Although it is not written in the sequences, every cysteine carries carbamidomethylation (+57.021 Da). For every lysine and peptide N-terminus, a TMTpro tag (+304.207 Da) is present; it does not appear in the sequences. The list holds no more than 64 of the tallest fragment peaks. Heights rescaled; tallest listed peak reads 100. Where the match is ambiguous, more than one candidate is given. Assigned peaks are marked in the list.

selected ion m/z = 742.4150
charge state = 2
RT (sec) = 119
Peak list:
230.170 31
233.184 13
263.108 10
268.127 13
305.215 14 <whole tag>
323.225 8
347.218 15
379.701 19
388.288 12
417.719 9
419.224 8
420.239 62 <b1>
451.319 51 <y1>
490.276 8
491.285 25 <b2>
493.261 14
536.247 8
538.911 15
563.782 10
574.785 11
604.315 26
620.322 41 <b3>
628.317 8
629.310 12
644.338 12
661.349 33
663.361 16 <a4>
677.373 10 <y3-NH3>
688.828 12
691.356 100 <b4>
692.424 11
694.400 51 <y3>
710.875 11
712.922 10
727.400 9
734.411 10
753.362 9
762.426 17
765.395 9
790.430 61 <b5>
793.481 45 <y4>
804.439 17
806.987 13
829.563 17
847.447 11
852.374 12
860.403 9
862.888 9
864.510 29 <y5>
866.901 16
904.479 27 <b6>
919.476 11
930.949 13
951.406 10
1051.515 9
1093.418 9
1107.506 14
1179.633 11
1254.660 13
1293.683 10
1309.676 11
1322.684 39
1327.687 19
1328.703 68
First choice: DAEAVNEK
Reliability: 99%
PTMs: only the fixed ones
Precursor mass error: -1.4 ppm
Share of listed intensity explained: 42%
Cleavages seen: 7 of 7
Source protein: Laminin subunit alpha-2 (LAMA2, P24043)
Location: 1688-1695
Species: Homo sapiens
Neutral mass: 1482.815 Da
Stretches of unproven order: none

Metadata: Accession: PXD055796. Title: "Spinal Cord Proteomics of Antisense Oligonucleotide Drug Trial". The sample was obtained from Homo sapiens. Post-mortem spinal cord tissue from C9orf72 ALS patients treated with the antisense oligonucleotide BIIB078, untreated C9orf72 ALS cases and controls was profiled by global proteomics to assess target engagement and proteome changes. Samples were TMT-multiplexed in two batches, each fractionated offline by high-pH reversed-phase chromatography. The sample: run type: fraction series; material: spinal cord tissue; extract: high-pH reversed-phase peptide fraction; fraction: 43. Digest: trypsin. Measured on Orbitrap Astral (HCD).